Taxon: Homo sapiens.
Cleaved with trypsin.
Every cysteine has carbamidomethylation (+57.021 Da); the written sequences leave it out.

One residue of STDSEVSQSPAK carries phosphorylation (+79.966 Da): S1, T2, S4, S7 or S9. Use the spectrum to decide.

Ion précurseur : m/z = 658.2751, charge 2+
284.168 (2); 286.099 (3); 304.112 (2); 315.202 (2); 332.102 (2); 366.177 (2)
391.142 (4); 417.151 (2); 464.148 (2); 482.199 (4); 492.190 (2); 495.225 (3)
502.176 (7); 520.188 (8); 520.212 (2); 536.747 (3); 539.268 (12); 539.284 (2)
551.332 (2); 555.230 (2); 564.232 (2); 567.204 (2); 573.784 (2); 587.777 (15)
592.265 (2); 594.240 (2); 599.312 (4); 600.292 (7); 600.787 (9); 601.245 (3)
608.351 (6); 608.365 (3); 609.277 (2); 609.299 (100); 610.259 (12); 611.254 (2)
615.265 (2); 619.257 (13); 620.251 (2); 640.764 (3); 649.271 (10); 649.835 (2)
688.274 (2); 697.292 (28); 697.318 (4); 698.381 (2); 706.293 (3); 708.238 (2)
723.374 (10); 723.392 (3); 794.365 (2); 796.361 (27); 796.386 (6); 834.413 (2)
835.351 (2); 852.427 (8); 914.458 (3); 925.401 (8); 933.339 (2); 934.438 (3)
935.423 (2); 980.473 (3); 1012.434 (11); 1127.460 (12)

Take y4 at 482.199, y5 at 610.259 and b7 at 706.293: this evidence fits S9 and not S7. What is seen for b6 at 619.257, y6 at 697.292 and y7 at 796.361 fits S9 and does not fit S4. Evidence: b6 at 619.257, y6 at 697.292 and y7 at 796.361. Fits S9. Does not fit T2. The site is S9, that is, STDSEVSQS[+79.9663]PAK.

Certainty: high, 99%
Assignments:
697.29 y6
796.36 y7
619.26 b6
1127.46 y10
610.26 y5
1012.43 y9
649.27 p-H2O++
925.40 y8
520.19 b5
502.18 b5-H2O
599.31 y6-H3PO4
391.14 b4
482.20 y4
706.29 b7
286.10 b3-H2O
601.25 b6-H2O
914.46 y9-H3PO4
304.11 b3
688.27 b7-H2O
492.19 a5
315.20 y3
555.23 y10-H2O++
564.23 y10++
698.38 y7-H3PO4